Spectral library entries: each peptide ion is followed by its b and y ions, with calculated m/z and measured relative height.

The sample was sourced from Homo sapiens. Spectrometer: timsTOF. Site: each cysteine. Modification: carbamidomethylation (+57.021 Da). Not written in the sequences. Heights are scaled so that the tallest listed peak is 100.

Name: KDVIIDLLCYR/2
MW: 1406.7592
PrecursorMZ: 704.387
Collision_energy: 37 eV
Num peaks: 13
338.182 100 y2
343.198 56 b3
456.282 9 b4
569.366 55 b5
611.297 55 y4
684.393 44 b6
724.381 59 y5
797.477 59 b7
839.408 55 y6
952.492 42 y7
1065.576 31 y8
1164.645 18 y9
1279.672 30 y10

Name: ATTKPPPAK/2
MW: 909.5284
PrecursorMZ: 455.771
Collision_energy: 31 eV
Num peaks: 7
315.203 75 y3
412.255 67 y4
499.287 59 b5
509.308 100 y5
637.403 47 y6
738.451 29 y7
839.499 40 y8

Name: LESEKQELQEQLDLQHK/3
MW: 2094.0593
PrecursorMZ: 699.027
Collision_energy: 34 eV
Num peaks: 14
243.134 36 b2
284.172 50 y2
505.767 100 y8++
525.314 57 y4
607.799 13 b10++
640.341 5 y5
715.362 34 b6
753.425 49 y6
844.405 32 b7
881.484 33 y7
926.974 41 y15++
957.489 51 b8
1010.527 34 y8
1380.712 29 y11

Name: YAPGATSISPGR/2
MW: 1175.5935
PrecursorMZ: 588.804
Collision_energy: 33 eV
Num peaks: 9
329.193 100 y3
416.225 95 y4
529.309 73 y5
616.341 60 y6
717.389 74 y7
788.426 25 y8
845.448 58 y9
848.415 58 b9
942.500 79 y10

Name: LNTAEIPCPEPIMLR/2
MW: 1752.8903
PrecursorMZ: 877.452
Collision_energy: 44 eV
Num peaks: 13
228.134 24 b2
329.182 36 b3
400.219 61 b4
419.243 40 y3
529.262 94 b5
629.380 81 y5
642.346 92 b6
739.398 84 b7
855.476 52 y7
1112.559 100 y9
1125.525 36 b10
1225.643 44 y10
1425.723 8 y12

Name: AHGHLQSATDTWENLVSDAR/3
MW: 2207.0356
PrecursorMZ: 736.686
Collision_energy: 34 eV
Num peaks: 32
246.156 20 y2
322.667 37 b6++
361.183 18 y3
448.215 45 y4
452.225 39 b9++
452.230 45 y8++
509.739 32 b10++
516.268 26 b5
545.270 38 y9++
547.283 66 y5
560.263 31 b11++
595.794 43 y10++
644.326 23 b6
653.302 19 b12++
653.307 39 y11++
660.367 36 y6
717.823 24 b13++
731.358 3 b7
774.410 100 y7
774.845 28 b14++
802.395 21 b8
831.387 26 b15++
880.921 26 b16++
903.437 14 y16++
903.443 29 b9
903.453 49 y8
1018.470 4 b10
1089.532 15 y9
1119.518 23 b11
1305.597 18 b12
1305.607 9 y11
1434.640 16 b13

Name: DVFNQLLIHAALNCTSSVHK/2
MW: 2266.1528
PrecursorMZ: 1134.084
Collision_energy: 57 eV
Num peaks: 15
284.172 27 y2
383.240 24 y3
470.272 15 y4
604.273 100 b5
717.357 21 b6
830.441 35 b7
932.425 16 y8
943.525 15 b8
1080.584 19 b9
1116.547 56 y10
1151.621 70 b10
1187.584 24 y11
1222.658 5 b11
1324.643 19 y12
1550.811 6 y14

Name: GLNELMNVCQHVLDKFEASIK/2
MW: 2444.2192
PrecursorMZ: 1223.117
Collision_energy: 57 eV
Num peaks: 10
414.198 52 b4
418.266 100 y4
527.282 76 b5
547.309 44 y5
658.323 91 b6
694.377 91 y6
772.366 74 b7
822.472 48 y7
871.434 72 b8
937.499 22 y8

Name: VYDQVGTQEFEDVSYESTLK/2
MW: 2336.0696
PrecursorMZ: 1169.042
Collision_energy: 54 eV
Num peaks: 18
263.139 22 b2
378.166 22 b3
448.277 52 y4
506.225 100 b4
577.319 52 y5
605.293 55 b5
662.314 49 b6
740.383 60 y6
763.362 9 b7
827.415 30 y7
891.421 35 b8
926.483 75 y8
1020.463 46 b9
1041.510 35 y9
1170.552 77 y10
1317.621 50 y11
1446.663 6 y12
1510.670 38 b13

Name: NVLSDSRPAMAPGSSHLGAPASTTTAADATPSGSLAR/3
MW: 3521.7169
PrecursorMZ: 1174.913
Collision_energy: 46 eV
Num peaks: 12
687.378 71 y7
772.395 95 b7
788.426 12 y8
804.383 94 b16++
859.463 54 y9
860.925 88 b17++
924.955 89 b19++
974.490 62 y10
1009.000 100 b21++
1070.535 50 y23++
1142.562 85 y25++
1142.562 59 b11